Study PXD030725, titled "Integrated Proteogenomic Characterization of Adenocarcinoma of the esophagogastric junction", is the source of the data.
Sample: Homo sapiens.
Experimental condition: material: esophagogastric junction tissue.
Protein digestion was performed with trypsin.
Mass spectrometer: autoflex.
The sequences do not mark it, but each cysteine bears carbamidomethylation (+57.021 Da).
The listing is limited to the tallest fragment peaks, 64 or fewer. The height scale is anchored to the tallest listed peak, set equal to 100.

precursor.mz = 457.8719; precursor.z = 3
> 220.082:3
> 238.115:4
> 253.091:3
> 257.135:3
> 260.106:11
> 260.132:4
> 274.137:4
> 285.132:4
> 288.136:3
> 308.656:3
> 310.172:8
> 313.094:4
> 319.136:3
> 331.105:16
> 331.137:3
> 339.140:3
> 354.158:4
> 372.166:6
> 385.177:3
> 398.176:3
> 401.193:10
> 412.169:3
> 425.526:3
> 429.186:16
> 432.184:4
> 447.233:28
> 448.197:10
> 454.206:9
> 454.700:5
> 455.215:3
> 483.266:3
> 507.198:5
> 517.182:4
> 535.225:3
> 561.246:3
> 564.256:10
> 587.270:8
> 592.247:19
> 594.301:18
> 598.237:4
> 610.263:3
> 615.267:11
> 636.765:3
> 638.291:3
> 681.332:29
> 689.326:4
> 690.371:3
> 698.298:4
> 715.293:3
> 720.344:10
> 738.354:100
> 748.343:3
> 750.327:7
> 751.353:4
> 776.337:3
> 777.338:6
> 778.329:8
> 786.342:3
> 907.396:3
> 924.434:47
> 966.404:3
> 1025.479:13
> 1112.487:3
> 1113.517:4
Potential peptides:
  VCSTWGSFHYK (confidence 99%)
Chemical formula: C63H86N16O17S; Theoretical neutral mass: 1370.6078 Da; Precursor mass error: -10.1 ppm; Bonds covered: 8 of 10; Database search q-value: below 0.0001; Source protein: Mucin-5AC (MUC5AC, P98088); Position in protein: 80-90; Neutral mass: 1370.594 Da; Order not shown by the fragments: V1-C2, Y10-K11
Assignments: 738.35 y6 | 924.43 y7 | 681.33 y5 | 447.23 y3 | 594.30 y4 | 429.19 int. GSFH | 1025.48 y8 | 260.11 b2 | 720.34 y6-H2O | 448.20 int. FHY | 454.21 y7-NH3++ | 310.17 y2 | 372.17 int. SFH | 432.18 int. STWG | 285.13 int. FH | 331.14 int. WGS | 535.23 int. SFHY